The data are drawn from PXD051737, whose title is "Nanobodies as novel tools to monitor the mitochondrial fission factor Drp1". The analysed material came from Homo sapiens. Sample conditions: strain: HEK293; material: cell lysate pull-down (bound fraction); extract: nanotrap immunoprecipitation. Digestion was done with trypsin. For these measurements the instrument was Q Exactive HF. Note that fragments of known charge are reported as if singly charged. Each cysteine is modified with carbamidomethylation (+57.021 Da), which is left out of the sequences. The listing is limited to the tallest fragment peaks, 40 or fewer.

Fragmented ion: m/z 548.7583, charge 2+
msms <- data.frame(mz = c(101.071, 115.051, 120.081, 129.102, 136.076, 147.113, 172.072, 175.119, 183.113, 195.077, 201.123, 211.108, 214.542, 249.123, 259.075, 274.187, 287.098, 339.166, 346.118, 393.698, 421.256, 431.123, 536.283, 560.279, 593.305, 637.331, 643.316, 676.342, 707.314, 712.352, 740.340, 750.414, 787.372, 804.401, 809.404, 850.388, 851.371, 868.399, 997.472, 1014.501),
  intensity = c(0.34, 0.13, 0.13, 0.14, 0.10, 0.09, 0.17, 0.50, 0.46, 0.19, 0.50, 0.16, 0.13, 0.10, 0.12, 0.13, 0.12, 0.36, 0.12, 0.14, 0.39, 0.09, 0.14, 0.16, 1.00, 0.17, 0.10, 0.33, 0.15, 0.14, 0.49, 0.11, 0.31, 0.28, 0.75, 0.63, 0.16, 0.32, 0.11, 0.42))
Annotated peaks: {"175.119": "y1 +R", "274.187": "y2 +V", "421.256": "y3 +F", "536.283": "y4 +D", "593.305": "y5 +G", "740.340": "y6 +M[Oxidation]", "868.399": "y7 +Q", "676.342": "y6-CH4SO", "804.401": "y7-CH4SO", "850.388": "y7-H2O", "851.371": "y7-NH3", "211.108": "b2-H2O", "339.166": "b3-H2O", "201.123": "a2", "101.071": "Imm-Q", "120.081": "Imm-F"}
Candidates:
#1 EVQM[Oxidation]GDFVR (prob. 99%)
Elemental formula: C46H73N13O16S; Precursor mass error: +0.1 ppm; Matched intensity: 56%; Cleavages seen: 7 of 8; Taxon: Homo sapiens; Precursor neutral mass: 1095.502 Da